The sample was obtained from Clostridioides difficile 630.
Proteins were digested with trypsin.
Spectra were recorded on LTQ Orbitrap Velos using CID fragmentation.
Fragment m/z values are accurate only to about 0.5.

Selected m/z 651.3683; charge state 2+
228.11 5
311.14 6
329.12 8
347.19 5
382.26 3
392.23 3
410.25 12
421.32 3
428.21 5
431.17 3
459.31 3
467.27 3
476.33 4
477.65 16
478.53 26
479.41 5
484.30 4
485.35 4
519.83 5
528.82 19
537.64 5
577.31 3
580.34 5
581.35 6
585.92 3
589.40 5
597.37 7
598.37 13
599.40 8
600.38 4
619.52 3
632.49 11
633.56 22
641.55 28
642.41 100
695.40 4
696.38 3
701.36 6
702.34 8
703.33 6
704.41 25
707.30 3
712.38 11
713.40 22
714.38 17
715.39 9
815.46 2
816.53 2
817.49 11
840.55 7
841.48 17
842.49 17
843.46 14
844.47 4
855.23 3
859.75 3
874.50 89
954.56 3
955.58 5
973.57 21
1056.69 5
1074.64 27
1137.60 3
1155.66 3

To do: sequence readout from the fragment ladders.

Precursor neutral mass is 1300.722 Da (m/z 651.3683, charge state 2+).

y ions: C-terminus first, starting mass water plus a proton (19.018):
y? 347.19: +328.17 = a gap of unknown composition
y? 476.33: +129.14 = E
y? 589.40: +113.07 = L/I
y? 704.41: +115.01 = D
y? 817.49: +113.08 = L/I
y? 874.50: +57.01 = G
y? 973.57: +99.07 = V
y? 1074.64: +101.07 = T
Final y -> MH+: 227.09 = tentatively A + R, or K/Q + V, or L/I + N, order unknown

b series, N-terminal residue first, counted from a proton (1.007):
b2 228.11: +227.10 = tentatively A + R, or K/Q + V, or L/I + N, order unknown
b3 329.12: +101.01 = T
b4 428.21: +99.09 = V
b5 485.35: +57.14 = G
b6 598.37: +113.02 = L/I
b7 713.40: +115.03 = D
b? 1155.66: +442.26 = a gap of unknown composition
From the last b ion to the whole peptide (MH+ - H2O): 128.06 = K/Q

Given the precursor mass, the b ion at 1155.66 and the y ion at 347.19 break bonds that are 200.11 apart: tentatively A + E, or C + P, or L/I + S, or T + V, order unknown

So far the sequence reads [gap 227.10]TVGLDLE[gap 200.11](K/Q), with masses in place of the unread parts. Read L as L or I.

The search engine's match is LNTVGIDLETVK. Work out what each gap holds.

LN weighs 227.127, for the gap of 227.10.
TV weighs 200.116, for the gap of 200.11.
The peptide's calculated mass is 1300.724 Da.

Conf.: 99%
Fragment annotation:
y3	347.19
y4	476.33
y5	589.40
y6	704.41
y7	817.49
y8	874.50
y9	973.57
y10	1074.64
b2	228.11
b3	329.12
b4	428.21
b5	485.35
b6	598.37
b7	713.40
b11	1155.66
y4-NH3	459.31
y9-H2O^2	478.53
y10-H2O^2	528.82
b3-H2O	311.14
b4-H2O	410.25
b5-H2O	467.27
b6-H2O	580.34
b6-NH3	581.35
b7-H2O	695.40
b11-H2O	1137.60
prec-H2O^2	642.41